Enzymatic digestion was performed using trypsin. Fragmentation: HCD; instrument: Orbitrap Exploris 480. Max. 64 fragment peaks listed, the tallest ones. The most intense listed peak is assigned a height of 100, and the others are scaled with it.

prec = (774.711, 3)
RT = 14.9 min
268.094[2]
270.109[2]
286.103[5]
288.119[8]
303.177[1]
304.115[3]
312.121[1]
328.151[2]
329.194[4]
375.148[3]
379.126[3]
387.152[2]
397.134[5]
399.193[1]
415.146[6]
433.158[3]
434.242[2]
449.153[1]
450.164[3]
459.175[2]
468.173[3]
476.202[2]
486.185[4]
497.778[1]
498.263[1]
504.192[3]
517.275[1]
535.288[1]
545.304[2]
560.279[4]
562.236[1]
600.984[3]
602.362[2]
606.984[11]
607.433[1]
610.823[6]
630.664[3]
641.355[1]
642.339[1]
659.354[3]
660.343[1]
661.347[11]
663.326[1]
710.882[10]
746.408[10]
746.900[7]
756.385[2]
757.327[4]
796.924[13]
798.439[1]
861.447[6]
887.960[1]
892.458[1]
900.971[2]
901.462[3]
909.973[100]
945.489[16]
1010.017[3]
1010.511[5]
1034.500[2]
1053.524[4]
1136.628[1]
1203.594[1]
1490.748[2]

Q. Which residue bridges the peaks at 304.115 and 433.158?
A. Between the peaks lies a gap of 129.043, matching glutamate (E), for which the residue mass is 129.043.

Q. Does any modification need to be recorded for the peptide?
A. Modifications to report: none.

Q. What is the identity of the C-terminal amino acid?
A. The residue is arginine (R).

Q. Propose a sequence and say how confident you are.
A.
#1 ESSEAPETAVTPEPVRPSEGPR (0.99)

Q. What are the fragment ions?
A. 909.973: y17^2; 945.489: y18^2; 796.924: y15^2; 661.347: y12^2; 710.882: y13^2; 746.408: y14^2; 288.119: internal SEA; 861.447: y16^2; 610.823: y11^2; 415.146: b4-H2O; 1010.511: y19^2 iso1; 286.103: b3-H2O; 1053.524: y20^2; 486.185: b5-H2O; 329.194: y3; 433.158: b4; 504.192: b5; 901.462: y17-NH3^2; 304.115: b3; 1010.017: y19^2; 900.971: y17-H2O^2; 328.151: internal PET; 270.109: internal SEA-H2O; 476.202: a5; 497.778: y9^2